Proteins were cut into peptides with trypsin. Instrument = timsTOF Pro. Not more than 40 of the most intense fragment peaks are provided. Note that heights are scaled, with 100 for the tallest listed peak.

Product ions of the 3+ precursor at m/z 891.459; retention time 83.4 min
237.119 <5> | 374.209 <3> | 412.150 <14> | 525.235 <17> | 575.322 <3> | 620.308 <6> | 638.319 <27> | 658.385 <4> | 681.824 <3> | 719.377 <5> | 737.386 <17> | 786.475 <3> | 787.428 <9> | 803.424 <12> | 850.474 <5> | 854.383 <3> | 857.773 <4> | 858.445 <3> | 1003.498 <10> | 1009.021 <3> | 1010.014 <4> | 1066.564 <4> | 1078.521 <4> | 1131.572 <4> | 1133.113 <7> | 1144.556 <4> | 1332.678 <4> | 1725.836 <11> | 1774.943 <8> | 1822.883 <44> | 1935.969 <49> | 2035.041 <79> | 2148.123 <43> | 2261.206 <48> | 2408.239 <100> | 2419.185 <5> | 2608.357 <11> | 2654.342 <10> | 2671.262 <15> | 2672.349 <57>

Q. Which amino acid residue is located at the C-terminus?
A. Arginine, symbol R.

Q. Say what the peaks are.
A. 374.21 (int. M(ox)LL), 412.15 (b3), 525.24 (b4), 620.31 (b5-H2O), 638.32 (b5), 658.39 (y5), 719.38 (b6-H2O), 737.39 (b6), 786.48 (b7-CH4SO), 787.43 (y6), 850.47 (b7), 857.77 (y22+++), 1003.50 (y8), 1009.02 (y18-H2O++), 1066.56 (b9-H2O), 1725.84 (y15), 1822.88 (y16), 1935.97 (y17), 2035.04 (y18), 2148.12 (y19), 2261.21 (y20), 2408.24 (y21), 2672.35 (parent)

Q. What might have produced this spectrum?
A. TYM(ox)LLVLPHEGASLQDTEEQLLR
How sure: 99%
Other contenders: none found